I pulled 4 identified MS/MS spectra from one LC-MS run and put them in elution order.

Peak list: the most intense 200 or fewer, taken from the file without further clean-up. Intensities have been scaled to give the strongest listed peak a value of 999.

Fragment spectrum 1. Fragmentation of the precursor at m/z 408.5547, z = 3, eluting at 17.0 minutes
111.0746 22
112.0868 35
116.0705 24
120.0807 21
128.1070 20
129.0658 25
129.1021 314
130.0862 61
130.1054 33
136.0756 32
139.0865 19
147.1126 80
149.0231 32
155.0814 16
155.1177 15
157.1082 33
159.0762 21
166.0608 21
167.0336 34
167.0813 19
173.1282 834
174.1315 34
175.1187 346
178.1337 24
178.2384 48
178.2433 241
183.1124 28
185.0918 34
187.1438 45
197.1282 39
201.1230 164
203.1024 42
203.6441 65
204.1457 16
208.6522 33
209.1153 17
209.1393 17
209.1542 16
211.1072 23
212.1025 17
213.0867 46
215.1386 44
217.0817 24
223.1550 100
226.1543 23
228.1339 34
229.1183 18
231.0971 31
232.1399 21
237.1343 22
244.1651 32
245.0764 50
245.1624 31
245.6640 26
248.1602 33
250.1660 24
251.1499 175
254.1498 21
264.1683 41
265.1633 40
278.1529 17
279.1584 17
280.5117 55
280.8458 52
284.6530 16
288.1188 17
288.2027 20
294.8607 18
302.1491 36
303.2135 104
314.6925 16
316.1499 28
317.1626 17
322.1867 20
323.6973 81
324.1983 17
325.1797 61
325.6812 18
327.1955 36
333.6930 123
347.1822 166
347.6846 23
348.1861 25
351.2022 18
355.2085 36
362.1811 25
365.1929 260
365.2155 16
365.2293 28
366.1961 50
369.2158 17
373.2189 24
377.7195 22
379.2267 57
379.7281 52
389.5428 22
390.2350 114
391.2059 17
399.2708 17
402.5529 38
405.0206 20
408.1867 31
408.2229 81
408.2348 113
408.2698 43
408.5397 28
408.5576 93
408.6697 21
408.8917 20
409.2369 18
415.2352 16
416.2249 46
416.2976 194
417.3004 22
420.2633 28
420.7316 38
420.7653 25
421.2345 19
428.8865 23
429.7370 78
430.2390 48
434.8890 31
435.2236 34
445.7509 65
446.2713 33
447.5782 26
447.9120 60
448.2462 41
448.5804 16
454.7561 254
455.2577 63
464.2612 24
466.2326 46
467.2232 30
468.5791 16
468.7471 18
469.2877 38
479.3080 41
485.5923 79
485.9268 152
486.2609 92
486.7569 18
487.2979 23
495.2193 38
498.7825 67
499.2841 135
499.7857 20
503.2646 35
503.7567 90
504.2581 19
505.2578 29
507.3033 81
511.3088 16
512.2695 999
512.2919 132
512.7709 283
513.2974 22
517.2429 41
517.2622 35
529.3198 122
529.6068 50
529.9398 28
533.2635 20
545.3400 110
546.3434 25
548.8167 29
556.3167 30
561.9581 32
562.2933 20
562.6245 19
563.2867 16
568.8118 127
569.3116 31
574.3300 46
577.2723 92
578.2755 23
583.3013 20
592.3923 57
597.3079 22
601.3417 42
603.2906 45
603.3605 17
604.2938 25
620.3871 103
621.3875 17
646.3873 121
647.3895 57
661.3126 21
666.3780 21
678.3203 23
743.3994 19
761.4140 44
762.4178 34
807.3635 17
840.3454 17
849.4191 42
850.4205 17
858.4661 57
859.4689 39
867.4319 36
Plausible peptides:
1. SLDEIHPTRR - 99%
Elemental formula: C51H86N18O17; Calculated mass: 1222.6418 Da; Share of listed intensity explained: 38%; Cleavages seen: 7 of 9; Source protein: Regulating synaptic membrane exocytosis protein 1 (RIMS1, Q86UR5); Measured neutral mass: 1222.642 Da; Residues the ladder does not order: P7-R9
Assigned peaks: R-NH3 immonium 112.0868; y1-H2O 157.1082; a2 173.1282; a2 isotope 174.1315; y1 175.1187; b2-H2O 183.1124; b2 201.1230; internal DE-CO 217.0817; internal LD 229.1183; internal DE 245.0764; y4++ 265.1633; b3 316.1499; y5-NH3++ 325.1797; y5-NH3++ isotope 325.6812; y5++ 333.6930; internal PTR 355.2085; y6++ 390.2350; precursor-H2O+++ 402.5529; y7-H2O++ 445.7509; y7++ 454.7561; y7++ isotope 455.2577; internal DEIH 495.2193; y8-H2O++ 503.2646; y8-NH3++ 503.7567; y8-NH3++ isotope 504.2581; y4-H2O 511.3088; y8++ 512.2695; y4-NH3 512.2919; y8++ isotope 512.7709; y4-NH3 isotope 513.2974; y4 529.3198; y9++ 568.8118; y9++ isotope 569.3116; y5 666.3780
Probably co-isolated: HLNPDTELKR (3+, m/z 408.22): b2 251.1499; y2 303.2135; b3 365.1929; y3 416.2976; y4 545.3400; b5 577.2723; y5 646.3873; b6 678.3203; y6 761.4140; b7 807.3635; y7 858.4661

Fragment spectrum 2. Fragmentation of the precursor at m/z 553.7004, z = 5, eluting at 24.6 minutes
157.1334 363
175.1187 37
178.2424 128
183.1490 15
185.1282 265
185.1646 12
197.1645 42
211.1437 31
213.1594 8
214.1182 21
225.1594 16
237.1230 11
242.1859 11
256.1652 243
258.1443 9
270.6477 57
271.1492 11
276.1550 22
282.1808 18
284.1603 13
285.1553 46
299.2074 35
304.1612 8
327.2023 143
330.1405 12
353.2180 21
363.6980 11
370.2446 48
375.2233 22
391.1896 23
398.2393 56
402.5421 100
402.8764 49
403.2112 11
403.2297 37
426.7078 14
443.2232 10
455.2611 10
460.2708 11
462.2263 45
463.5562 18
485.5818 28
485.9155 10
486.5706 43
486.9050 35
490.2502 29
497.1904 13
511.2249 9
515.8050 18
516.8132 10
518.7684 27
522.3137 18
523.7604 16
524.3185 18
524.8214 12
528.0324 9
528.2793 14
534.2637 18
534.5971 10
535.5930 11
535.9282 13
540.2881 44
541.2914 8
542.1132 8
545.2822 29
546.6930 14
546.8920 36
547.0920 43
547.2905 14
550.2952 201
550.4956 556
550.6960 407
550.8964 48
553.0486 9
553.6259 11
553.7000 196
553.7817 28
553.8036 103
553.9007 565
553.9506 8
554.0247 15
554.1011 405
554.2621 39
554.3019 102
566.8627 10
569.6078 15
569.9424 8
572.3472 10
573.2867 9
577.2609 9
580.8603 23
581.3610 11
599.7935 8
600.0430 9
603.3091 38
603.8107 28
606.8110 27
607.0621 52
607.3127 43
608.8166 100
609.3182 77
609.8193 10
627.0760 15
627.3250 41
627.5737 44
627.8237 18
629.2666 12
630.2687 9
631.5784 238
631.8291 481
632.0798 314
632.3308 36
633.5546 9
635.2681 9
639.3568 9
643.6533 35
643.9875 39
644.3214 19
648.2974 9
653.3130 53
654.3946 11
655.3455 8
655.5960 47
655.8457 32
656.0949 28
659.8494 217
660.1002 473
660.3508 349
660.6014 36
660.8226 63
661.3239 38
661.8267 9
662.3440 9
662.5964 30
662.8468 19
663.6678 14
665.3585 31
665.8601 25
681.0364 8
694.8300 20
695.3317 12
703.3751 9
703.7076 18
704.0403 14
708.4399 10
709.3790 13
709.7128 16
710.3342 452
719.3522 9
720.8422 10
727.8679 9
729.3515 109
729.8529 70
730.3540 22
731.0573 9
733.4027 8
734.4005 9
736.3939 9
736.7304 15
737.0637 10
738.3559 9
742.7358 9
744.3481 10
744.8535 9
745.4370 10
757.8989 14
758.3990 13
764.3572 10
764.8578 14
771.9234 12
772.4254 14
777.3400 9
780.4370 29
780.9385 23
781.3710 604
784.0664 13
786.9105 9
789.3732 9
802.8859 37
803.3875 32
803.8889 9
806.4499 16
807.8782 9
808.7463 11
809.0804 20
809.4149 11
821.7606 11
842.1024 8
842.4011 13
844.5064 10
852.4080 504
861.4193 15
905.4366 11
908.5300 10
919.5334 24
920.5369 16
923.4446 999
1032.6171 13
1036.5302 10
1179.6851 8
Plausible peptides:
1. KIVIRPEPNLFHDGREHSVHVER - 90%
Elemental formula: C122H194N40O34; Calculated mass: 2763.4681 Da; Share of listed intensity explained: 31%; Cleavages seen: 14 of 22; Source protein: Laminin subunit alpha-2 (LAMA2, P24043); Measured neutral mass: 2763.466 Da; Residues the ladder does not order: K1-I2, I4-E7, P8-N9, G14-H17
Assigned peaks: y1 175.1187; b2-NH3 225.1594; b2 242.1859; y4++ 270.6477; y4++ isotope 271.1492; y2 304.1612; y6++ 363.6980; y10+++ 402.5421; y10+++ isotope 402.8764; y10+++ 2nd isotope 403.2112; y3 403.2297; y12+++ 486.5706; y12+++ isotope 486.9050; b9-NH3++ 515.8050; b9++ 524.3185; b9++ isotope 524.8214; y13+++ 535.5930; y13+++ isotope 535.9282; y4 540.2881; y4 isotope 541.2914; precursor-NH3^5 550.2952; precursor-NH3^5 isotope 550.4956; precursor-NH3^5 2nd isotope 550.6960; precursor-NH3^5 3rd isotope 550.8964; precursor^5 553.7000; precursor^5 isotope 553.9007; precursor^5 2nd isotope 554.1011; precursor^5 3rd isotope 554.3019; b10-NH3++ 572.3472; y14+++ 573.2867; b10++ 580.8603; b10++ isotope 581.3610; y10++ 603.3091; y10++ isotope 603.8107; y5 639.3568; y16+++ 643.6533; y16+++ isotope 643.9875; y16+++ 2nd isotope 644.3214; b11++ 654.3946; y11++ 660.8226; y11++ isotope 661.3239; y11++ 2nd isotope 661.8267; b18+++ 709.3790; b18+++ isotope 709.7128; y12-NH3++ 720.8422; y12++ 729.3515; y12++ isotope 729.8529; y12++ 2nd isotope 730.3540; b13-NH3++ 771.9234; b13-NH3++ isotope 772.4254; b13++ 780.4370; b13++ isotope 780.9385; y13++ 802.8859; y13++ isotope 803.3875; y13++ 2nd isotope 803.8889; y20+++ 808.7463; y20+++ isotope 809.0804; y20+++ 2nd isotope 809.4149
Probably co-isolated: ALAAAGYDVEK (2+, m/z 554.29): b2 185.1282; b3 256.1652; y2 276.1550; b4 327.2023; y3 375.2233; b5 398.2393; b6 455.2611; y4 490.2502; y5 653.3130; y6 710.3342; y7 781.3710; y8 852.4080; y9 923.4446; y10 1036.5302

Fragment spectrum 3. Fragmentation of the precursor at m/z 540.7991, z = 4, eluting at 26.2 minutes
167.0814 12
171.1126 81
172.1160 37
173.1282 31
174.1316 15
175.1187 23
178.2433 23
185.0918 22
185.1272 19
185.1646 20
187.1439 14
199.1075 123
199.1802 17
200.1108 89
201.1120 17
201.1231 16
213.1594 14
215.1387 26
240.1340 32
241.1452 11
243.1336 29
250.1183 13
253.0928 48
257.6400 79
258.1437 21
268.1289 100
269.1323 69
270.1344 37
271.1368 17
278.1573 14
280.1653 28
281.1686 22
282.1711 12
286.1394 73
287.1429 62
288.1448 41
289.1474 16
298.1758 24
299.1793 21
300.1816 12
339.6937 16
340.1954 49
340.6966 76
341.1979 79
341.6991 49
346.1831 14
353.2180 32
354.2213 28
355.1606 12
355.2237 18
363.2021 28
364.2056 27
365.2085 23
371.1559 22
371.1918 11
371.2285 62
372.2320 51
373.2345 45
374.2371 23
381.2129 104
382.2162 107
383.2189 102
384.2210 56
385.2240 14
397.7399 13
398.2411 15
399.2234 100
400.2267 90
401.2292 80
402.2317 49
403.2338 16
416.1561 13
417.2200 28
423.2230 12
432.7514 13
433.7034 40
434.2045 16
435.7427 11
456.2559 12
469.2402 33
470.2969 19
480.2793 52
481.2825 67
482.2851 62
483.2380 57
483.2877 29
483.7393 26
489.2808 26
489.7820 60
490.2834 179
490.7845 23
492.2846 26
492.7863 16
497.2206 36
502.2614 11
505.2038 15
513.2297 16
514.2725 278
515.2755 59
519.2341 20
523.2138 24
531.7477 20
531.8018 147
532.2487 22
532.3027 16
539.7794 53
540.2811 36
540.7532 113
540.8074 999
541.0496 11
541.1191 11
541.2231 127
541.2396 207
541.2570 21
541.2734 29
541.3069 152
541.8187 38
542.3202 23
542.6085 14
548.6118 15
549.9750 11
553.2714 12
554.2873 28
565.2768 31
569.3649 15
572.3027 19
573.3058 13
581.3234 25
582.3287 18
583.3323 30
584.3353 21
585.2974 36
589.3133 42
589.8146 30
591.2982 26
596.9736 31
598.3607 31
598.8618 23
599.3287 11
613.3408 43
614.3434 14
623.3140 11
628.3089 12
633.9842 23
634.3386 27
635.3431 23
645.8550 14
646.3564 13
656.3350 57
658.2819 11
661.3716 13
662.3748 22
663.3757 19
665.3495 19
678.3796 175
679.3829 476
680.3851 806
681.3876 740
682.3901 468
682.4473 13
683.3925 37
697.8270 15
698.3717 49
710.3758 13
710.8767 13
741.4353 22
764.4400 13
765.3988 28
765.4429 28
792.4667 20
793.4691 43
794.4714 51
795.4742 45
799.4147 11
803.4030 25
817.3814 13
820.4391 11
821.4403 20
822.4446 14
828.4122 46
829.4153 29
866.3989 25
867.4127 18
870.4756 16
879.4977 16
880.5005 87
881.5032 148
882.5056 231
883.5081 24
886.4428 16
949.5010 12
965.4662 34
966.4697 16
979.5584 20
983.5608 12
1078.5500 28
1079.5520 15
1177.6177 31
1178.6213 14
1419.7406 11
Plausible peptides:
1. LKEHDQDVLVLEKVPAGNR - 99%
Elemental formula: C94H158N28O30; Calculated mass: 2159.1699 Da; Share of listed intensity explained: 12%; Cleavages seen: 13 of 18; Source protein: Rap guanine nucleotide exchange factor 4 (RAPGEF4, Q8WZA2); Measured neutral mass: 2159.167 Da; Residues the ladder does not order: L1-E3, H4-D5, Q6-D7, G17-N18
Assigned peaks: y1 175.1187; y5++ 257.6400; y5++ isotope 258.1437; y3 346.1831; b3-H2O 353.2180; b3 371.2285; y4 417.2200; b7++ 433.7034; b7++ isotope 434.2045; y8++ 435.7427; b8++ 483.2380; b8++ isotope 483.7393; y9++ 492.2846; y9++ isotope 492.7863; y5 514.2725; y5 isotope 515.2755; b10++ 589.3133; b10++ isotope 589.8146; y11++ 598.3607; y11++ isotope 598.8618; y6 613.3408; y6 isotope 614.3434; b5 623.3140; b11++ 645.8550; b11++ isotope 646.3564; b12++ 710.3758; b12++ isotope 710.8767; y7 741.4353; b7 866.3989; y8 870.4756; b8 965.4662; b8 isotope 966.4697; y9 983.5608; b9 1078.5500; b9 isotope 1079.5520; b10 1177.6177; b10 isotope 1178.6213; b12 1419.7406

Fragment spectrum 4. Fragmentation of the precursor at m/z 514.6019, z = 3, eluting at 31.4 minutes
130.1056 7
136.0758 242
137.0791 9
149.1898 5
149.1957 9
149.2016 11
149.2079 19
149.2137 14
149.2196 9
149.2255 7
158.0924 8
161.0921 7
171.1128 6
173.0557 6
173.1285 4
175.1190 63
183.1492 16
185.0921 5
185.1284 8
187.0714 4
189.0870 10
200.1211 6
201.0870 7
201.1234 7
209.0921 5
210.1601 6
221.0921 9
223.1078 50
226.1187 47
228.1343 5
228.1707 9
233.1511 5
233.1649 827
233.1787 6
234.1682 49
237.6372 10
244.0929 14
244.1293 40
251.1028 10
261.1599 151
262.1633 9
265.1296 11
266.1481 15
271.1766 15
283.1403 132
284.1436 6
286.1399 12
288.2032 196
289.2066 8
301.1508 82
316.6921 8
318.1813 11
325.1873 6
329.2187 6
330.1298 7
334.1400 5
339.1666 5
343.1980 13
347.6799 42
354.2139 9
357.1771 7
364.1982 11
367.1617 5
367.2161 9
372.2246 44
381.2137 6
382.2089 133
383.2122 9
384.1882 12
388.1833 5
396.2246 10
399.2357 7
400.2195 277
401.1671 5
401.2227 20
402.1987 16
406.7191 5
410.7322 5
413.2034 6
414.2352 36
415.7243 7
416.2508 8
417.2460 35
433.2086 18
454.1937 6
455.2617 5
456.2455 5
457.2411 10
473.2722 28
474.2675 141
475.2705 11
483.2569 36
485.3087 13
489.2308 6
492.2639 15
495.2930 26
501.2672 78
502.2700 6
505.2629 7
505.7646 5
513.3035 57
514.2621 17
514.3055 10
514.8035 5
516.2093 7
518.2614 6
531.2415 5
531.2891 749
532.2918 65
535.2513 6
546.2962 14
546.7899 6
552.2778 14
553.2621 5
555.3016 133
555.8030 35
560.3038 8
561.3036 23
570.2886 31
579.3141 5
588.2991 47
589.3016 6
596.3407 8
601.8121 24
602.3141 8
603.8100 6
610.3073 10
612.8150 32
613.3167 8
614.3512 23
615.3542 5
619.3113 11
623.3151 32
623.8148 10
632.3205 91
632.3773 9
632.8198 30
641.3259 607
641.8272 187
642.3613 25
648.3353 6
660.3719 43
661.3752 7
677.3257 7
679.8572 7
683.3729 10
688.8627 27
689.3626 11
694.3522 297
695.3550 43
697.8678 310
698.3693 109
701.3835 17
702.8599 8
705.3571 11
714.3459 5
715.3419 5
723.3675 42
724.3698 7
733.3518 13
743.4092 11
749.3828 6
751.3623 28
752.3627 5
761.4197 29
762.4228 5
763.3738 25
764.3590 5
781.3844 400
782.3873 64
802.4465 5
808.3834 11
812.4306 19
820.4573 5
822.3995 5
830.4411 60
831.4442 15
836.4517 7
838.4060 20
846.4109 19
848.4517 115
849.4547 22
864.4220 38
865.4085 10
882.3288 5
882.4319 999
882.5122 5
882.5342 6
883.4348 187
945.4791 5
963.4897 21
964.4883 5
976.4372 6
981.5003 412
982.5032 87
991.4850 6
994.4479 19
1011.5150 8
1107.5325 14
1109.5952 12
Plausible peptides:
1. FLGDKVTSYGGELR - 99%
Elemental formula: C69H108N18O22; Calculated mass: 1540.7886 Da; Share of listed intensity explained: 84%; Cleavages seen: 13 of 13; Source protein: Basement membrane-specific heparan sulfate proteoglycan core protein (HSPG2, P98160); Measured neutral mass: 1540.784 Da; Residues the ladder does not order: none
Assigned peaks: Y immonium 136.0758; Y immonium isotope 137.0791; y1-NH3 158.0924; internal TS-CO 161.0921; internal LG 171.1128; internal GD 173.0557; internal VT-CO 173.1285; y1 175.1190; internal GE 187.0714; internal TS 189.0870; y3-H2O++ 200.1211; internal VT 201.1234; internal YG 221.0921; internal SY-CO 223.1078; internal KV 228.1707; a2 233.1649; a2 isotope 234.1682; y4++ 237.6372; internal GGE 244.0929; internal DK 244.1293; internal SY 251.1028; b2 261.1599; b2 isotope 262.1633; y5++ 266.1481; y2-NH3 271.1766; internal LGD 286.1399; y2 288.2032; y2 isotope 289.2066; internal GDK 301.1508; b3 318.1813; internal KVT 329.2187; y6-NH3++ 339.1666; internal DKV 343.1980; y6++ 347.6799; internal GGEL 357.1771; b7++ 381.2137; y3-H2O 399.2357; y3-NH3 400.2195; y3-NH3 isotope 401.2227; internal LGDK 414.2352; b8-H2O++ 415.7243; internal KVTS 416.2508; y3 417.2460; b4 433.2086; y4-NH3 457.2411; y4 474.2675; y4 isotope 475.2705; y5 531.2891; y5 isotope 532.2918; y10-H2O++ 546.2962; y10-NH3++ 546.7899; y10++ 555.3016; y10++ isotope 555.8030; b5 561.3036; y11-H2O++ 603.8100; y11++ 612.8150; y11++ isotope 613.3167; y12-H2O++ 632.3205; a6 632.3773; y12-H2O++ isotope 632.8198; y12++ 641.3259; y12++ isotope 641.8272; b6-H2O 642.3613; b6 660.3719; b6 isotope 661.3752; y6-NH3 677.3257; y13-H2O++ 688.8627; y13-H2O++ isotope 689.3626; y6 694.3522; y6 isotope 695.3550; y13++ 697.8678; y13++ isotope 698.3693; b7-H2O 743.4092; b7 761.4197; b7 isotope 762.4228; y7-H2O 763.3738; y7-NH3 764.3590; y7 781.3844; y7 isotope 782.3873; a8 820.4573; b8-H2O 830.4411; b8-H2O isotope 831.4442; b8 848.4517; b8 isotope 849.4547; y8-H2O 864.4220; y8-NH3 865.4085; y8 882.4319; y8 isotope 883.4348; y9-H2O 963.4897; y9-H2O isotope 964.4883; y9 981.5003; y9 isotope 982.5032; b9 1011.5150; y10 1109.5952

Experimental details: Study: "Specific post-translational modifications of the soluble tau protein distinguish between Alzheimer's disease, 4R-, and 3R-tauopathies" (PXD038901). organism=Homo sapiens. The sample: material: post mortem brain cortex. Peptides were produced with trypsin as the protease. Spectra were acquired by HCD fragmentation; the instrument was Orbitrap Fusion Lumos.